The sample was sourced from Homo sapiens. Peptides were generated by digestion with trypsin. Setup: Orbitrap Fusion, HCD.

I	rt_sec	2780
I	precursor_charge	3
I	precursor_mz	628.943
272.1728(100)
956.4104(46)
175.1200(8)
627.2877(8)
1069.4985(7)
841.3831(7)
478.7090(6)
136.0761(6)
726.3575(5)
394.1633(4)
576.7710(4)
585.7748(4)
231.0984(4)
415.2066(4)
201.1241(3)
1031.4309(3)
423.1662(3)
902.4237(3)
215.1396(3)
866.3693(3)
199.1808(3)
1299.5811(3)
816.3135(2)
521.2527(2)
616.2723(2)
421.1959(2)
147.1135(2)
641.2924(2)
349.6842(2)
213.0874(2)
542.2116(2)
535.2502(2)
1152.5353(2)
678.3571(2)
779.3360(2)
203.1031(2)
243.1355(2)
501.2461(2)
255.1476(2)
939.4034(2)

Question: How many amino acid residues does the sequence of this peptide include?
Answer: 16 residues long.

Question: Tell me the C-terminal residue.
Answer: R (arginine).

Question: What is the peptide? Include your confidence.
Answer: SGNRPDVDDITEYC[+47.9847]PR
Match probability: 90%

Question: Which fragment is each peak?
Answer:
- y2, 272.1728
- b9, 956.4104
- y1, 175.1200
- b6, 627.2877
- b10, 1069.4985
- b8, 841.3831
- b9^2+, 478.7090
- immonium Y, 136.0761
- b7, 726.3575
- int(TEY), 394.1633
- b11-18^2+, 576.7710
- b11^2+, 585.7748
- int(TE), 231.0984
- b4, 415.2066
- y3, 423.1662
- int(IT), 215.1396
- b12, 1299.5811
- y6, 816.3135
- b8^2+, 421.1959
- b12-18^2+, 641.2924
- int(PD), 213.0874
- int(PDVDD), 542.2116
- b10^2+, 535.2502
- b11-18, 1152.5353
- int(TE-28), 203.1031
- y2-17, 255.1476